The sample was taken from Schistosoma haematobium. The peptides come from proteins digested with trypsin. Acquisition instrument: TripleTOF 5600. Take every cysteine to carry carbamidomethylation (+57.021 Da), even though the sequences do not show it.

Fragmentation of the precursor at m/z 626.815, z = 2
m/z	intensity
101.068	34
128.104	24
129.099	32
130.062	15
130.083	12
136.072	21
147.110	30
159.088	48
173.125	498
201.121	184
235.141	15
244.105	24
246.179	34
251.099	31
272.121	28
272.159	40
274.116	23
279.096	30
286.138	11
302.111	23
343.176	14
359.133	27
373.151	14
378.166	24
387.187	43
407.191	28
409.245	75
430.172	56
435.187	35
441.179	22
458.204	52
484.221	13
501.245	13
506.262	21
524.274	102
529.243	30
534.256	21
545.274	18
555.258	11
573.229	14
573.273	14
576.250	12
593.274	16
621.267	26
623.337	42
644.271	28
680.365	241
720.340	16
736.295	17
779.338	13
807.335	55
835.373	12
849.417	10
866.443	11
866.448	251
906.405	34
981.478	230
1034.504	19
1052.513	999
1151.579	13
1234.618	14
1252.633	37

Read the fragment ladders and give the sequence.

Since the precursor at m/z 626.815 has charge 2+, its neutral mass is 1251.615 Da.

y series, read from the C-terminus, beginning at water plus a proton (19.018):
y1 147.110: +128.092 = K
y2 246.179: +99.069 = V
y3 409.245: +163.066 = Y
y4 524.274: +115.029 = D
y5 623.337: +99.063 = V
y6 680.365: +57.028 = G
y7 866.443: +186.078 = W
y8 981.478: +115.035 = D
y9 1052.513: +71.035 = A
y10 1151.579: +99.066 = V
Step from the last y ion to MH+: 101.04 = T

b ions read from the N-terminal end; the starting point is a proton (1.007):
b2 201.121: +200.114 = a gap consistent with L/I + S, or T + V
b3 272.159: +71.038 = A
b4 387.187: +115.028 = D
b5 573.273: +186.086 = W

Result: TVADWGVDYVK, 1251.614 Da (calculated).

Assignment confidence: 99%
Fragment ions:
y1: 147.110
a2: 173.125
b2: 201.121
y2: 246.179
b3: 272.159
int(DY): 279.096
int(VAD): 286.138
int(WGV): 343.176
int(DWG): 359.133
int(ADW): 373.151
int(VDY): 378.166
b4: 387.187
y3: 409.245
int(ADWG): 430.172
int(GVDY): 435.187
int(DWGV): 458.204
y4-H2O: 506.262
y4: 524.274
a5: 545.274
b5-H2O: 555.258
b5: 573.273
y5: 623.337
y6: 680.365
y7-NH3: 849.417
y7: 866.443
y8: 981.478
y9-H2O: 1034.504
y9: 1052.513
y10: 1151.579